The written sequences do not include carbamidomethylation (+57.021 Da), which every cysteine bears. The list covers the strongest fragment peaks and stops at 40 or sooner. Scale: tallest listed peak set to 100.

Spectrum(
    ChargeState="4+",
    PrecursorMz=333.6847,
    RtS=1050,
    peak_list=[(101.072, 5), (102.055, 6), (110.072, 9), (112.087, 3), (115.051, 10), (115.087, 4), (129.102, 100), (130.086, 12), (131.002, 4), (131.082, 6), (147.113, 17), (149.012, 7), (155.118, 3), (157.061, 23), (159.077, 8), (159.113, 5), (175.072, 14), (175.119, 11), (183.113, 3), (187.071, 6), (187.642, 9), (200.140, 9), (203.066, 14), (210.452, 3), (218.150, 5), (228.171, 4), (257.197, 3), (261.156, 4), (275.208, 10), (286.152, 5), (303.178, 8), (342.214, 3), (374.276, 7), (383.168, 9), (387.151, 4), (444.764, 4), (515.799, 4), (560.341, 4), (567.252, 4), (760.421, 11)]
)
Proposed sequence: VSDAAKAEADVKK
How sure: very strong
Formula: C56H98N16O21 | Calculated monoisotopic mass: 1330.7092 Da | Error: +0.3 ppm | Intensity explained: 52% | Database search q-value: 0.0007 | Precursor neutral mass: 1330.710 Da | Order not fixed by the main ion series: V1-D3, A7-E8, A9-D10
Fragment ions: immonium E at 102.06, y1-H2O+ at 129.10, y1-NH3+ at 130.09, y1+ at 147.11, a2+ at 159.11, y3++ at 187.64, y2-H2O+ at 257.20, y2+ at 275.21, internal AAKA at 342.21, y3+ at 374.28, internal AEAD at 387.15, y8++ at 444.76, y10++ at 515.80, y5+ at 560.34, y7+ at 760.42

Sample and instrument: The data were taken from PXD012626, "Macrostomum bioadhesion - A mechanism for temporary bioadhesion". The sample was sourced from Macrostomum lignano. Sample details: strain: DV1. Peptides were produced with trypsin as the protease. MS/MS on Q Exactive, fragmentation by HCD.